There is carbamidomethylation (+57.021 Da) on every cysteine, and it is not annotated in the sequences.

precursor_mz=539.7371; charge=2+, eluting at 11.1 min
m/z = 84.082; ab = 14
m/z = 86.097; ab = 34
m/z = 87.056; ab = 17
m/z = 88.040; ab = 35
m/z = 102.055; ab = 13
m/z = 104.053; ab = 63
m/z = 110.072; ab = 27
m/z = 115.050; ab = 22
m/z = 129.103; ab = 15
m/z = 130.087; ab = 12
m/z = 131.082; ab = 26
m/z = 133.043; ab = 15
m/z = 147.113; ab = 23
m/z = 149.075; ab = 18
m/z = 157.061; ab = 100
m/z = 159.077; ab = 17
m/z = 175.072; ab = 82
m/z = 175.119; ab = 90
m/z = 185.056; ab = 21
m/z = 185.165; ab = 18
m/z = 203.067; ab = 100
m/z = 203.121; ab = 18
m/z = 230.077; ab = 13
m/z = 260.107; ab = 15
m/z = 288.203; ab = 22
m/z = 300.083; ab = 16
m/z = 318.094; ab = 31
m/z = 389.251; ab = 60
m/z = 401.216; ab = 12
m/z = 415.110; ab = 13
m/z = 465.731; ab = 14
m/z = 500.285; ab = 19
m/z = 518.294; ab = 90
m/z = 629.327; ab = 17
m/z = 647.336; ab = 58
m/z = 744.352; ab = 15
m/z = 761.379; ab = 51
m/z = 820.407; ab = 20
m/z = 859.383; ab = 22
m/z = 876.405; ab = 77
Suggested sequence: SDDNEETLR
P(correct): 99%
Formula: C41H67N13O21; Error: +2.0 ppm; Matched intensity: 67%; Bonds covered: 7 of 8; Order taken from the database: S1-D2
Assigned peaks:
* 175.119 = y1
* 288.203 = y2
* 389.251 = y3
* 518.294 = y4
* 647.336 = y5
* 761.379 = y6
* 876.405 = y7
* 203.067 = b2
* 318.094 = b3
* 500.285 = y4-18
* 629.327 = y5-18
* 744.352 = y6-17
* 859.383 = y7-17
* 185.056 = b2-18
* 300.083 = b3-18
* 415.110 = b4-17
* 175.072 = a2
* 230.077 = DN internal
* 86.097 = imm L/I
* 87.056 = imm N
* 88.040 = imm D
* 102.055 = imm E

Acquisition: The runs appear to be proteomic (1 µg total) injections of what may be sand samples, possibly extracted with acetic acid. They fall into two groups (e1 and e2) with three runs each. The proteins underwent trypsin digestion. Ions fragmented via HCD.